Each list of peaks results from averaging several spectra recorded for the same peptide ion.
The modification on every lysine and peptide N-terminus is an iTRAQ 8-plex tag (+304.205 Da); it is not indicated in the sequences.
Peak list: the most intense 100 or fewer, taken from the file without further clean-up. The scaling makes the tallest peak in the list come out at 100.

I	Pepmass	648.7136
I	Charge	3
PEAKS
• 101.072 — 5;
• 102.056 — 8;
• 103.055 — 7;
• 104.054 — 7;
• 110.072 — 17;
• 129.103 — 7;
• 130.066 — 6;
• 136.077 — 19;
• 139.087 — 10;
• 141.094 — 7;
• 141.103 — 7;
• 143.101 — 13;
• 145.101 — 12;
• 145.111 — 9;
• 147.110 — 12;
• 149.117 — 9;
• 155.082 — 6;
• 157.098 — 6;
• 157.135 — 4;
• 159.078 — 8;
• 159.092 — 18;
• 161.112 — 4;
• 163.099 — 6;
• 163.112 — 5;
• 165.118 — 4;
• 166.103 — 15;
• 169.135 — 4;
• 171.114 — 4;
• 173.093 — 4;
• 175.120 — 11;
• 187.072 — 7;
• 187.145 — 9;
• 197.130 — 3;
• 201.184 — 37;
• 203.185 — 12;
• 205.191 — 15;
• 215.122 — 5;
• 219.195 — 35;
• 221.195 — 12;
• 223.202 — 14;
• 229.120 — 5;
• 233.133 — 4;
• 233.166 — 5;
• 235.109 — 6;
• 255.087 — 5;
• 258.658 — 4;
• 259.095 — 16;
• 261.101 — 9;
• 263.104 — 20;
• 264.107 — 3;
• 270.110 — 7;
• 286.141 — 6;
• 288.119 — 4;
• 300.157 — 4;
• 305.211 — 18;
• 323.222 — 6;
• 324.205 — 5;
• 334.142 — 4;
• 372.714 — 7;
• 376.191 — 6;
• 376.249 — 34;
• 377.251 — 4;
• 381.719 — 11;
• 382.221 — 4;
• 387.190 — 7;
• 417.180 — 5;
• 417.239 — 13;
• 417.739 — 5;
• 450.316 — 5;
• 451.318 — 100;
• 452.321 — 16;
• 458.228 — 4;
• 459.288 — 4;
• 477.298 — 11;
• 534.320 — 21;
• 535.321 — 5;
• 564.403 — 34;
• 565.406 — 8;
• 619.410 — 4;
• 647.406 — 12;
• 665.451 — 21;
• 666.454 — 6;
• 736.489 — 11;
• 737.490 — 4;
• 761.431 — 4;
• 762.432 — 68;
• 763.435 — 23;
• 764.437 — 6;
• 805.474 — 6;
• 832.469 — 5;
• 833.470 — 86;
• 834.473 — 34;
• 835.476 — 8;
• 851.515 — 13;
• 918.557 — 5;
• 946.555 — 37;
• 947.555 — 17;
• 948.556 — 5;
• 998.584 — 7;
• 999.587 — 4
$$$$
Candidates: {"ATGLDALFDATIK": 0.99}
Bonds covered: 11 of 12
Fragment ions: {"451.318": "y1", "833.470": "b6", "762.432": "b5", "946.555": "b7", "376.249": "b1", "834.473": "b6 M+1", "564.403": "y2", "763.435": "b5 M+1", "534.320": "b3", "665.451": "y3", "263.104": "internal-FD", "305.211": "cleaved tag", "947.555": "b7 M+1", "452.321": "y1 M+1", "851.515": "y5", "145.101": "internal-AT-CO", "736.489": "y4", "477.298": "b2", "835.476": "b6 M+2", "565.406": "y2 M+1", "159.078": "internal-TG", "270.110": "internal-DAT-H2O", "387.190": "internal-TGLD", "187.072": "internal-DA", "998.584": "y6", "235.109": "internal-FD-CO", "155.082": "internal-AT-H2O", "286.141": "internal-GLD", "666.454": "y3 M+1", "764.437": "b5 M+2", "376.191": "internal-LFD", "805.474": "a6", "535.321": "b3 M+1", "918.557": "a7", "229.120": "internal-LD", "948.556": "b7 M+2", "173.093": "internal-AT", "737.490": "y4 M+1", "334.142": "internal-FDA", "171.114": "internal-GL", "377.251": "b1 M+1", "300.157": "internal-LDA", "999.587": "y6 M+1", "288.119": "internal-DAT", "459.288": "b2-H2O", "264.107": "internal-FD M+1"}

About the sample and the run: Sampled organism(s): Escherichia coli. The fragments were produced by HCD.